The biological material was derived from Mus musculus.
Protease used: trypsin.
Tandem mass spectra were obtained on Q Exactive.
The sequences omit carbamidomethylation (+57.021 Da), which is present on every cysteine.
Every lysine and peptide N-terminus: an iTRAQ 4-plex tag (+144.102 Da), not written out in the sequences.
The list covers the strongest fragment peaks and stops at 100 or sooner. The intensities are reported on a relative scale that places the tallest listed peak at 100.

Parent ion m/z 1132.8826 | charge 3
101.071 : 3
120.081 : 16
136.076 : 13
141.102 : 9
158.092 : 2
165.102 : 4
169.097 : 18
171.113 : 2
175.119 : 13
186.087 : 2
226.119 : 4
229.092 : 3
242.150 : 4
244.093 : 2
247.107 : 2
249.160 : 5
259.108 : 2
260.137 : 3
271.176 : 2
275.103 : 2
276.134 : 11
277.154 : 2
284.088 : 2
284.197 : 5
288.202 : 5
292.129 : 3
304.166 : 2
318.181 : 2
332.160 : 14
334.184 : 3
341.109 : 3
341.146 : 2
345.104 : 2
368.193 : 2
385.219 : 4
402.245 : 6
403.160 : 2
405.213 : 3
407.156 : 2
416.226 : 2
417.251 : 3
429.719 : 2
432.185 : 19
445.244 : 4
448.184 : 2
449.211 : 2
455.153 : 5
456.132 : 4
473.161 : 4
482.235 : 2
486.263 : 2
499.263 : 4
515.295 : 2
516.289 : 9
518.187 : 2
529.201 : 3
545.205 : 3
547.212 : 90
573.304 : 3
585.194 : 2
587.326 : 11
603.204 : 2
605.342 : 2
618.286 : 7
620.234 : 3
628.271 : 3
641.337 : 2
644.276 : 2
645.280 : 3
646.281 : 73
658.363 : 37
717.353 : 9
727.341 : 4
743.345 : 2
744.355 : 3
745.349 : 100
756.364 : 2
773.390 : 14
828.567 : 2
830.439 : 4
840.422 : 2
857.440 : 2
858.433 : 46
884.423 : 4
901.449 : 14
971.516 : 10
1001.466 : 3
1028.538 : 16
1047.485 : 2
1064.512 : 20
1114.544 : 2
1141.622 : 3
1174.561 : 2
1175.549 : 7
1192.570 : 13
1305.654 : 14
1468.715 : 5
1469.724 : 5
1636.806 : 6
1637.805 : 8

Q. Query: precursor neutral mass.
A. 3395.626 Da, i.e. (m/z − 1.00728) × 3.

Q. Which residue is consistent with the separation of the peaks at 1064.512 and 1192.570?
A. The spacing of 128.058 matches glutamine (Q), whose residue mass is 128.059.

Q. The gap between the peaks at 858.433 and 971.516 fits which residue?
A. Delta = 113.083; match: leucine or isoleucine (L/I) (residue mass 113.084).

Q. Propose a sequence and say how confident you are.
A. {"DGDDVVIIGLFQGDGDPAYLQYQDAANNLR": 0.99}

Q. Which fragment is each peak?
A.
175.119: y1
288.202: y2
402.245: y3
516.289: y4
587.326: y5
658.363: y6
773.390: y7
901.449: y8
1064.512: y9
1192.570: y10
1305.654: y11
1468.715: y12
1636.806: y14
260.137: b1
432.185: b3
547.212: b4
646.281: b5
745.349: b6
858.433: b7
971.516: b8
1028.538: b9
1141.622: b10
158.092: y1-NH3
271.176: y2-NH3
385.219: y3-NH3
499.263: y4-NH3
641.337: y6-NH3
756.364: y7-NH3
884.423: y8-NH3
1047.485: y9-NH3
1174.561: y10-H2O
1175.549: y10-NH3
529.201: b4-H2O
628.271: b5-H2O
727.341: b6-H2O
840.422: b7-H2O
618.286: a5
717.353: a6
830.439: a7
141.102: int. PA-CO
169.097: int. PA
171.113: int. IG
186.087: int. QG
229.092: int. NN
242.150: int. LQ
244.093: int. QD
249.160: int. YL-CO
276.134: int. FQ
277.154: int. YL
284.197: int. IIG
292.129: int. QY
318.181: int. GLF
332.160: int. PAY
341.146: int. GDPA
345.104: int. GDGD
405.213: int. YLQ
407.156: int. YQD
445.244: int. PAYL
448.184: int. FQGD
573.304: int. PAYLQ
101.071: imm(Q)
120.081: imm(F)
136.076: imm(Y)
1469.724: y12 isotope
1637.805: y14 isotope

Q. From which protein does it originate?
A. Protein disulfide-isomerase A4 (Pdia4, P08003), residues 295 to 324.

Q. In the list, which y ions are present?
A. y1, y2, y3, y4, y5, y6, y7, y8, y9, y10, y11, y12 and y14.